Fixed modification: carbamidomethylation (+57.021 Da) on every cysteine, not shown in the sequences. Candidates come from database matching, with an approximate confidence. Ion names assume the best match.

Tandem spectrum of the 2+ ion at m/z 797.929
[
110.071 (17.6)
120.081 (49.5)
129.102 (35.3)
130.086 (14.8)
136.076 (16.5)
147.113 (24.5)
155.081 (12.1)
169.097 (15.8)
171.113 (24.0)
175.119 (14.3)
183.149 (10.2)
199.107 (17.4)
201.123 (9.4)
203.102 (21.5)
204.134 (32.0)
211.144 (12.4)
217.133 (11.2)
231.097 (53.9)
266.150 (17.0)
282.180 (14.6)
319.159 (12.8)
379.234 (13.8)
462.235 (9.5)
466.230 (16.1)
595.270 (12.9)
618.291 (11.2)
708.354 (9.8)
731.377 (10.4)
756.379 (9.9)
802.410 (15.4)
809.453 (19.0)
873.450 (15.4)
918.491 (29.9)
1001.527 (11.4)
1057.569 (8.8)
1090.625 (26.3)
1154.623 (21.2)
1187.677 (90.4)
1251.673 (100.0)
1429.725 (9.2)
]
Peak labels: 147.11: y1 | 618.29: y6 | 731.38: y7 | 802.41: y8 | 873.45: y9 | 1057.57: y11 | 1154.62: y12 | 1251.67: y13 | 231.10: b2 | 129.10: y1-H2O | 130.09: y1-NH3 | 809.45: y9-CH4SO | 1090.63: y12-CH4SO | 1187.68: y13-CH4SO | 203.10: a2 | 266.15: int(PPA) | 282.18: int(PAL) | 379.23: int(IPPA)
Candidate peptides:
1. TEIPPALAALGD(-h2o)GM(ox)IK [very likely]
Modified residues: dehydration on D12 and oxidation on M14
Chemical formula: C71H119N17O22S
Bonds covered: 9 of 15
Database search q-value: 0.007

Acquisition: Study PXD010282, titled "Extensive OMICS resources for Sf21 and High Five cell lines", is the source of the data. Species listed for the study: Spodoptera frugiperda and Trichoplusia ni. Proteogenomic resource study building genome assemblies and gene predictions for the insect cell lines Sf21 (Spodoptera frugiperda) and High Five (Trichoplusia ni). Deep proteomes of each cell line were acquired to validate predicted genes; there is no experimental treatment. Sample details: strain: Sf21; material: cells; extract: tryptic peptides, high pH reversed-phase prefractionated; method: MaxQuant Andromeda peak list, HCD FTMS. The enzyme used for digestion was trypsin. Fragment m/z values are singly charged equivalents where a charge could be assigned, and as recorded otherwise.